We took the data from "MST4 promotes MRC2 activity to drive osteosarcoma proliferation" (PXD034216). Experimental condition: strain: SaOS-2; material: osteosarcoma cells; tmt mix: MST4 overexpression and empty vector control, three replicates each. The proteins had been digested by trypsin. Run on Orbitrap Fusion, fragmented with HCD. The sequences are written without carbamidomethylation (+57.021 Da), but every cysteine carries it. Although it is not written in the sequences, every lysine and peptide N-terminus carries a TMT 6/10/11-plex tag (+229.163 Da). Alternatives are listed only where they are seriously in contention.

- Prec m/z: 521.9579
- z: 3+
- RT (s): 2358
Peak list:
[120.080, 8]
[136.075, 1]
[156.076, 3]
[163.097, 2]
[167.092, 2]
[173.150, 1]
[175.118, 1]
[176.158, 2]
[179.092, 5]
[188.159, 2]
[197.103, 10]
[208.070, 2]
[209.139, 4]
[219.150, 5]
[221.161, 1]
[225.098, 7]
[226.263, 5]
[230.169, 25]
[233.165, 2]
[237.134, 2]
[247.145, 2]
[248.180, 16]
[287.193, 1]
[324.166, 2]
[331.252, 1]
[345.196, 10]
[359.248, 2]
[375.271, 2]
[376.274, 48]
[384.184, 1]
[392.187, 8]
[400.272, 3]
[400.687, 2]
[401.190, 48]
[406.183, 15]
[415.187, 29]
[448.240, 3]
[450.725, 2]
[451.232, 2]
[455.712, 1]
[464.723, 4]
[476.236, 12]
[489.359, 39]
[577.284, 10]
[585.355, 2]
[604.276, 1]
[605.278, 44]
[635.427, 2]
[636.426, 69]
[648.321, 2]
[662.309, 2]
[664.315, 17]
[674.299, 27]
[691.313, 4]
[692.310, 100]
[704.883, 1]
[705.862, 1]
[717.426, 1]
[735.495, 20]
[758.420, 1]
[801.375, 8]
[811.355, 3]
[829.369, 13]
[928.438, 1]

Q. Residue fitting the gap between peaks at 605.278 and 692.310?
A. The gap equals 87.032 and corresponds to serine (S), which has a residue mass of 87.032.

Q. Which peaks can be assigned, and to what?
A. 376.274 y(1) +K, 489.359 y(2) +L, 636.426 y(3) +F, 735.495 y(4) +V, 345.196 b(1) +D, 476.236 b(2) +M, 605.278 b(3) +E, 692.310 b(4) +S, 829.369 b(5) +H, 415.187 b(5)++, 928.438 b(6) +V, 464.723 b(6)++, 359.248 y(1)-NH3, 674.299 b(4)-H2O, 811.355 b(5)-H2O, 406.183 b(5)-H2O++, 455.712 b(6)-H2O++, 448.240 a(2), 577.284 a(3), 664.315 a(4), 801.375 a(5), 197.103 int. SH-CO, 209.139 int. HV-CO, 219.150 int. VF-CO, 225.098 int. SH, 237.134 int. HV, 247.145 int. VF, 324.166 int. SHV, 120.080 imm. F, 230.169 tag ion

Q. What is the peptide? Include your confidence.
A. DMESHVFLK
Match probability: 0.99
Not ruled out: -

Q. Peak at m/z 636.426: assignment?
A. The signal at m/z 636.426 is annotated y(3): the last 3 residues (FLK), charge 1+.

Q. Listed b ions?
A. b1, b2, b3, b4, b5 and b6.